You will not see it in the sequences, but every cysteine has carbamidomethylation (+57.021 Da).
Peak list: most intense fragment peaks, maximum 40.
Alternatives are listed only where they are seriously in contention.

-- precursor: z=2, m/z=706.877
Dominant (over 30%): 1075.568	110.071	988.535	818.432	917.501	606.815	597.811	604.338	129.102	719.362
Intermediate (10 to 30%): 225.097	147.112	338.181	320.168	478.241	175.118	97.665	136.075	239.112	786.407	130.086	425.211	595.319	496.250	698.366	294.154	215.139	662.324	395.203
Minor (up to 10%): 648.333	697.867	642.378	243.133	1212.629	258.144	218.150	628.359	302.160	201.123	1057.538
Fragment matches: 110.071 is immonium H; 175.118 is y1; 201.123 is b2; 225.097 is internal HS; 239.112 is internal TH; 258.144 is internal SAV; 320.168 is b3-H2O; 338.181 is b3; 395.203 is internal HSAV; 425.211 is b4; 478.241 is b5-H2O; 496.250 is b5; 595.319 is b6; 597.811 is y12-H2O++; 604.338 is y6; 606.815 is y12++; 648.333 is y13-H2O++; 697.867 is p-H2O++; 698.366 is p-NH3++; 719.362 is y7; 818.432 is y8; 917.501 is y9; 988.535 is y10; 1075.568 is y11; 1212.629 is y12
Peptide call: VTHSAVVN(deam)ATSVAR
Confidence: 99%
Could also be: none in contention
Mods: deamidation on N8
Formula: C59H101N19O21
Monoisotopic mass: 1411.7419 Da
Explained intensity: 78%
Residues whose order the peaks leave open: V1-T2, A9-A13

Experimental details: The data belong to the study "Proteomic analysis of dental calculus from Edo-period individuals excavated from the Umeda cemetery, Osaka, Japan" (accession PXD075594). Palaeoproteomic analysis of dental calculus from premodern commoners buried in an urban cemetery, used to identify dietary proteins and assess the accessibility of food items. Calculus from each individual was extracted separately, and EDTA and pellet fractions were analysed by LC-MS/MS alongside bone collagen stable isotope analysis. Sample conditions: organism: Homo sapiens; material: dental calculus (archaeological). Digestion of the proteins employed trypsin. Recorded with HCD fragmentation (instrument: Q Exactive Plus).